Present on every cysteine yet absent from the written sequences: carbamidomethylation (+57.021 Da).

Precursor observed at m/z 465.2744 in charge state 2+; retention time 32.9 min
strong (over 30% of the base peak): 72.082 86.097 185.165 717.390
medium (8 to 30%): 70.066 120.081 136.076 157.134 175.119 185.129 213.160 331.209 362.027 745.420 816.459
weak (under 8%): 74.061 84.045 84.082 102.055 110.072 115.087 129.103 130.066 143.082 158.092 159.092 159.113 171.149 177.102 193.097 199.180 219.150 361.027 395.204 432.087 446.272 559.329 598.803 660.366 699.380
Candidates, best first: {"LVGTLDGVR": "99%"}
Mods: none
Formula: C40H72N12O13
Calculated monoisotopic mass: 928.5342 Da
Intensity explained: 66%
Bond coverage: 5 of 8
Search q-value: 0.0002
Protein match: adenylyl-sulfate kinase (cysC, Q0RNY1)
Location: 140-148
Neutral mass: 928.534 Da
Assigned peaks: 86.10 -> imm L/I; 185.17 -> a2+; 717.39 -> y7+; 72.08 -> imm V; 331.21 -> y3+; 175.12 -> y1+; 213.16 -> b2+; 816.46 -> y8+; 699.38 -> y7-H2O+; 74.06 -> imm T; 660.37 -> y6+; 158.09 -> y1-NH3+

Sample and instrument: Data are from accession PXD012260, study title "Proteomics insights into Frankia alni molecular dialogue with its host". Species of origin: Frankia alni ACN14a. Recorded for this sample: strain: ACN14a. Proteins were cut into peptides with trypsin. The data come from Q Exactive.